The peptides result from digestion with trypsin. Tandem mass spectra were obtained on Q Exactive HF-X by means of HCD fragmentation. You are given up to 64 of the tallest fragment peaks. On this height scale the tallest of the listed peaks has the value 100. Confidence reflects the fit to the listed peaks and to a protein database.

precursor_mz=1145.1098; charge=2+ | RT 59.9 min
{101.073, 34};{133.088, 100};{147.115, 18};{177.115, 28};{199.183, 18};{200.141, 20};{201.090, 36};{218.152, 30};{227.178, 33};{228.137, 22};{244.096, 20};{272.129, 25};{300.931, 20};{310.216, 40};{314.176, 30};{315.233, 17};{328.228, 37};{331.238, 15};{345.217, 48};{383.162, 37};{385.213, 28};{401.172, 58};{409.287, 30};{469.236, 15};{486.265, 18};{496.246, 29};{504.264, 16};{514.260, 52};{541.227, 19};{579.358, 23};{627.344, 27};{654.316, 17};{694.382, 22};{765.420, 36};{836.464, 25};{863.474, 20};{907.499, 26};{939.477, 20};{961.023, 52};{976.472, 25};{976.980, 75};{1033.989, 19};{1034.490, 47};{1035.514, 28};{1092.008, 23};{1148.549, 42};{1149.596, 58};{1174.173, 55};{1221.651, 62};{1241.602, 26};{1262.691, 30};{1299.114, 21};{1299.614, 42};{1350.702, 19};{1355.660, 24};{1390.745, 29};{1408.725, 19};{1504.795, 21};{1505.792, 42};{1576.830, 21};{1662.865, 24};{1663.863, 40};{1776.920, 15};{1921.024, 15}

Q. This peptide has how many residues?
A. The peptide is 23 residues long.

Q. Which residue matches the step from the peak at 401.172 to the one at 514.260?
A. Here the gap is 113.088, a match for leucine or isoleucine (L/I) with its residue mass of 113.084.

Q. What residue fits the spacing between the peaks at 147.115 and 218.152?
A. The difference is 71.037, which corresponds to alanine (A), residue mass 71.037.

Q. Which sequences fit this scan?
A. EAAEILSANGAINQAAADTFIAK 99%

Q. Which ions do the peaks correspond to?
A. {"401.17": "b4", "1149.60": "y11", "514.26": "b5", "1663.86": "y17 iso1", "383.16": "b4-H2O", "201.09": "b2", "765.42": "y7", "101.07": "Q immonium", "314.18": "int(AEI)", "1262.69": "y12", "218.15": "y2", "496.25": "b5-H2O", "1390.75": "y14", "385.21": "int(AAEI)", "627.34": "b6", "907.50": "y9", "272.13": "b3", "836.46": "y8", "1662.87": "y17", "579.36": "y5", "694.38": "y6", "1504.80": "y15", "200.14": "y2-H2O", "486.27": "a5", "147.12": "y1", "331.24": "y3"}

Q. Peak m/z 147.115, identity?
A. The identity of the m/z 147.115 peak is y1: the last residue (K), charge 1+.

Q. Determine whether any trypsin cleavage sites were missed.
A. No site was missed.